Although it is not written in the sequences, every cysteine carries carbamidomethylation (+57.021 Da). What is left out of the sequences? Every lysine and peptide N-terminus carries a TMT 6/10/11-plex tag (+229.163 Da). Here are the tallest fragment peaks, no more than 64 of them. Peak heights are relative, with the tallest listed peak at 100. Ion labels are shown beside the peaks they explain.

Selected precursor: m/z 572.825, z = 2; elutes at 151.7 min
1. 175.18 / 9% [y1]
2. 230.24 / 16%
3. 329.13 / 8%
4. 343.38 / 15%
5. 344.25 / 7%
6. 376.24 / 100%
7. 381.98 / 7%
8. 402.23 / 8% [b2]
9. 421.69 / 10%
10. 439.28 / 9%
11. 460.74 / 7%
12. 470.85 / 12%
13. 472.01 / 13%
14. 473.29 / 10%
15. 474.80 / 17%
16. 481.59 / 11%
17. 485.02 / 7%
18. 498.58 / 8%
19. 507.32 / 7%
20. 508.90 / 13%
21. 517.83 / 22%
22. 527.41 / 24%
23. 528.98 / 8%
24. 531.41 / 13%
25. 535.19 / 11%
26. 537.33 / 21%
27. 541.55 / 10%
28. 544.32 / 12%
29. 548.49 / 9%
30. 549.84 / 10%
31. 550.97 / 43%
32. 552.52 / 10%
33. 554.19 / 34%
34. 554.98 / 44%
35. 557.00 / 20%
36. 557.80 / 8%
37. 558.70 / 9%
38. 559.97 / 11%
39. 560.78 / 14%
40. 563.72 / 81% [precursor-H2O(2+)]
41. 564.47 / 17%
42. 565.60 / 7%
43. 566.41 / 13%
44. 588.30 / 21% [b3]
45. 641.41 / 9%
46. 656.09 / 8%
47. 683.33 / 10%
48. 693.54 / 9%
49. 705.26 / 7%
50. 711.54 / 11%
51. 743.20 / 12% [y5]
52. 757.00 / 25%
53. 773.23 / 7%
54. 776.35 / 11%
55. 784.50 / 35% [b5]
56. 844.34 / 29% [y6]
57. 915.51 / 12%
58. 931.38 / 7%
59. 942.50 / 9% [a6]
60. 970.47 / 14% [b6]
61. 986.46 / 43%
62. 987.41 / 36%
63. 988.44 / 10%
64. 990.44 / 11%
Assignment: ATWPVWR
Assignment confidence: very high, 98%
Competing matches: -
Modified residues: only the fixed ones | Elemental formula: C53[13C]4H82N13[15N]O11 | Calculated monoisotopic mass: 1143.6392 Da | Intensity explained: 20% | Bond coverage: 5 of 6 | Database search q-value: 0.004 | Source protein: Unconventional myosin-Ie (Myo1e, Q63356) | Position in protein: 642-648 | Species: Rattus norvegicus | Stretches of unproven order: P4-V5

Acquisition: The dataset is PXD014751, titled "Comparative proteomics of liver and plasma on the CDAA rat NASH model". Sample: Rattus norvegicus. Proteolysis: trypsin. Spectra were recorded on Orbitrap Fusion Lumos using CID fragmentation. Fragments were measured at unit resolution, so match them within 0.5 m/z.